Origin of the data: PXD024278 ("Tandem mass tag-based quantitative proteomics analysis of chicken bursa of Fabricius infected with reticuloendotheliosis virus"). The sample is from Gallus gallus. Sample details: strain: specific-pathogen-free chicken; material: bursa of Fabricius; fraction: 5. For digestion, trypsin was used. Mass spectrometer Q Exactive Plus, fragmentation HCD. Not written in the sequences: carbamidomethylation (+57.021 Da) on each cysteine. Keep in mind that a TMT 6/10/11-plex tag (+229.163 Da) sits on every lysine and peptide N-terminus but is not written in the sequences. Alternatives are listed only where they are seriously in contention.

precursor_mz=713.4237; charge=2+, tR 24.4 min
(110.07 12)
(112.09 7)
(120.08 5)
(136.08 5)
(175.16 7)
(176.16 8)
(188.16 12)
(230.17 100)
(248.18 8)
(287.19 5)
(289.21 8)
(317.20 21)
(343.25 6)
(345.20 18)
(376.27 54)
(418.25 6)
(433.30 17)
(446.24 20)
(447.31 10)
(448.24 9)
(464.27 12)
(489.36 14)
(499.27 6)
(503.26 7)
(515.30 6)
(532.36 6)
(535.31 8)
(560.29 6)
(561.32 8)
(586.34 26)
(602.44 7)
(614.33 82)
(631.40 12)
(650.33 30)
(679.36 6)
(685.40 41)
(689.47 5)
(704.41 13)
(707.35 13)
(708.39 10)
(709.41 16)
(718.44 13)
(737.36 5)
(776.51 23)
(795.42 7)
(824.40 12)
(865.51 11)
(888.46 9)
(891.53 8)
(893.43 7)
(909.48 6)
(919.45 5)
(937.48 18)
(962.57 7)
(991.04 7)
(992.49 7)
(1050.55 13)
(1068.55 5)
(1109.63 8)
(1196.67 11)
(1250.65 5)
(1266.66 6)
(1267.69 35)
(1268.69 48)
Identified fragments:
y1	376.27
y2	489.36
y3	602.44
y4	689.47
y5	776.51
y6	891.53
y7	962.57
y8	1109.63
b1	317.20
b2	464.27
b3	535.31
b4	650.33
b5	737.36
b6	824.40
b7	937.48
b8	1050.55
a1	289.21
a7	909.48
precursor-H2O++	704.41
imm F	120.08
intact tag	230.17
First choice: SFADSSLIK (prob. 99%)
Molecular formula: C59[13C]8H110N12[15N]2O19
Precursor mass error: +3.3 ppm
Explained intensity: 40%
Bond coverage: 8 of 8
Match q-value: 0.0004
Protein's organism: Gallus gallus
Measured neutral mass: 1424.833 Da
Order taken from the database: none